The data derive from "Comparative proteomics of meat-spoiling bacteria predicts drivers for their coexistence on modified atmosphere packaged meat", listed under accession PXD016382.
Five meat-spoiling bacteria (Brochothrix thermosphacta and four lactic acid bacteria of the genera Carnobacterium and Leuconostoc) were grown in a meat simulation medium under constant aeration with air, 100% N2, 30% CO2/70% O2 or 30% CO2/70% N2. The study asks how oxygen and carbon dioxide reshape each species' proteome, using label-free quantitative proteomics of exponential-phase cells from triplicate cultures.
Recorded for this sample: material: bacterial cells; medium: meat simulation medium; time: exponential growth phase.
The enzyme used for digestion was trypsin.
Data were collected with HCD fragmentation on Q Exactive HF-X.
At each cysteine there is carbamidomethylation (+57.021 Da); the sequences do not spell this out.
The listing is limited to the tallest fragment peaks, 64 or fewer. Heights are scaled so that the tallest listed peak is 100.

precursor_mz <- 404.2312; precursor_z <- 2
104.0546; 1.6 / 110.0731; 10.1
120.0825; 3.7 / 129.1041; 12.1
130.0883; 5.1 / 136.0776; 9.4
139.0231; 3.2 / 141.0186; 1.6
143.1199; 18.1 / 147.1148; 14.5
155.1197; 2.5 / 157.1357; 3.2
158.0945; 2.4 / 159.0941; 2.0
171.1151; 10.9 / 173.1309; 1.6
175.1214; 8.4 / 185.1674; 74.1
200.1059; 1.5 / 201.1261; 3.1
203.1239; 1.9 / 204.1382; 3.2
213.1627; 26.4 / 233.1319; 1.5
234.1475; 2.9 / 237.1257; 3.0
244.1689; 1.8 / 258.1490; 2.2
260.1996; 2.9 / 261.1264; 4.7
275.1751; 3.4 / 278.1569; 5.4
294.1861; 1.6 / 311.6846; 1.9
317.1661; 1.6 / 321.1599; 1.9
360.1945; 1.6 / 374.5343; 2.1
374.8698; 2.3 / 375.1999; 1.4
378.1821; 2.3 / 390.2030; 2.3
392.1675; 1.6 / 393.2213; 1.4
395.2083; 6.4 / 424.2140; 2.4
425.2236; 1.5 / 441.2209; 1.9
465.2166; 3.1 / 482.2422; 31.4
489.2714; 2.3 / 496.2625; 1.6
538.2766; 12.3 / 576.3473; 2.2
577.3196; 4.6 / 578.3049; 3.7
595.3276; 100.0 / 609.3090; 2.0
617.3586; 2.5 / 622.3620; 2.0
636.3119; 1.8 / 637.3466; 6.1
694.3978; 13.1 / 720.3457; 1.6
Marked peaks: 104.05 -> imm(M), 129.10 -> y1-H2O, 130.09 -> y1-NH3, 136.08 -> imm(Y), 143.12 -> a2, 147.11 -> y1, 171.12 -> b2, 278.16 -> y2, 360.19 -> y6-NH3(2+), 441.22 -> y3, 538.28 -> y4, 637.35 -> y5
Best candidate: AVVPYMK
P(correct): 99%
Modified residues: none | Error: +14.6 ppm | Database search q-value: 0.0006 | Source protein: Glucose 1-dehydrogenase (RAK27_07250, A0AAW9K847) | Position in protein: 119-125 | Residues the ladder does not order: A1-V2